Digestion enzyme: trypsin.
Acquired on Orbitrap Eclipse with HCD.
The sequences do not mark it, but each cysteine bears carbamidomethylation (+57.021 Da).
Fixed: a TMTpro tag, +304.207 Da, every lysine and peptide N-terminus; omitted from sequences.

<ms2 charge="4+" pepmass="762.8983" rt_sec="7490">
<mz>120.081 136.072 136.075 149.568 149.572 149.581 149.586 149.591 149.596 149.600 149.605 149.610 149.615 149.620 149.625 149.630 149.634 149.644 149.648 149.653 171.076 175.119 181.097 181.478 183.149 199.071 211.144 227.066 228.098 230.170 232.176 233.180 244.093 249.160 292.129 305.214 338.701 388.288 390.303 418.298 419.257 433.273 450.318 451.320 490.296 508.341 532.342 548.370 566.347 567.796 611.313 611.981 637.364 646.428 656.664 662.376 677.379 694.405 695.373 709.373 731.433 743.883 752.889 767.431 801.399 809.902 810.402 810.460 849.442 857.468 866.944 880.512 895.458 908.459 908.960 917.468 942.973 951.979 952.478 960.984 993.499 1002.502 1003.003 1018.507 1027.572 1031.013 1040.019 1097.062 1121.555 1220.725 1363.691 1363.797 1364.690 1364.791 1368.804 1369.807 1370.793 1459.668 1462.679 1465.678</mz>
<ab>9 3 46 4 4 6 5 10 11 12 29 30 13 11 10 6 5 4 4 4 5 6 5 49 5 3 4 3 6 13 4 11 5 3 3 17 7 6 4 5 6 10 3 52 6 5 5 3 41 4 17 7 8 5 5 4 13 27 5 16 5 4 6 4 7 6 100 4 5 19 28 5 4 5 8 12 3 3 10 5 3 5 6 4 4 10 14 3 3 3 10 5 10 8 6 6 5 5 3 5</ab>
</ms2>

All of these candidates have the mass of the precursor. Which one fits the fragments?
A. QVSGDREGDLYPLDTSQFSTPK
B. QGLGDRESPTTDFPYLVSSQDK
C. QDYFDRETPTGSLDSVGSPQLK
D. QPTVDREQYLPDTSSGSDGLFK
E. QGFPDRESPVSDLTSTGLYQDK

E

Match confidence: 99%
Assignments: 451.32: y1+ | 566.35: y2+ | 694.41: y3+ | 857.47: y4+ | 1027.57: y6+ | 433.27: b1+ | 490.30: b2+ | 637.36: b3+ | 849.44: b5+ | 567.80: b7++ | 611.31: b8++ | 709.37: b10++ | 752.89: b11++ | 810.40: b12++ | 866.94: b13++ | 917.47: b14++ | 960.98: b15++ | 1040.02: b17++ | 677.38: y3-NH3+ | 338.70: y3-H2O++ | 743.88: b11-H2O++ | 801.40: b12-H2O++ | 908.46: b14-H2O++ | 908.96: b14-NH3++ | 951.98: b15-H2O++ | 952.48: b15-NH3++ | 1002.50: b16-H2O++ | 1003.00: b16-NH3++ | 1031.01: b17-H2O++ | 244.09: internal QD | 292.13: internal YQ | 120.08: immonium F | 136.08: immonium Y | 305.21: tag ion